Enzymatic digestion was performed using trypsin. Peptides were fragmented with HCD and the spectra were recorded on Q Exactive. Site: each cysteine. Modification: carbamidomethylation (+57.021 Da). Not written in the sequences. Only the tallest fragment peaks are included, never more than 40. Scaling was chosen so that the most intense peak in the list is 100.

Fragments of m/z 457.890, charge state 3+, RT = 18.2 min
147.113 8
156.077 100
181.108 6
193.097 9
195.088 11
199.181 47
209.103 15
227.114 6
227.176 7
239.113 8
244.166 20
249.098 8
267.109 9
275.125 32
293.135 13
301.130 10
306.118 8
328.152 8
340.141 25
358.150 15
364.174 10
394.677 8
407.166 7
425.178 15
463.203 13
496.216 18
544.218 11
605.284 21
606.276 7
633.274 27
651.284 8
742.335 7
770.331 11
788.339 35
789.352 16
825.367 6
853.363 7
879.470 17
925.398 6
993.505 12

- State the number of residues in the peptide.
  12 amino acid residues.

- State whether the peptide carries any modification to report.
  Negative.

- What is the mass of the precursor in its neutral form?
  Taking the proton mass 1.00728 off the m/z and then multiplying by 3 gives 1370.648 Da.

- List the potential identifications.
  1. LIGYHGETHAHH | almost certain

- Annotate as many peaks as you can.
  156.08 y1 +H, 293.14 y2 +H, 364.17 y3 +A, 788.34 y7, 394.68 y7(2+), 925.40 y8 +H, 463.20 y8(2+), 227.18 b2 +LI, 275.13 y2-18, 770.33 y7-18, 199.18 a2, 358.15 internal GYH, 425.18 internal HGET

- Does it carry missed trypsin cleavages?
  No missed cleavages.

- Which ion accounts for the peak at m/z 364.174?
  The m/z 364.174 peak is y3, meaning the last 3 residues (AHH), charge 1+.

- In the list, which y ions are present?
  y1, y2, y3, y7 and y8.

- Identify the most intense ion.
  It is y1 at m/z 156.077: the last residue (H), charge 1+.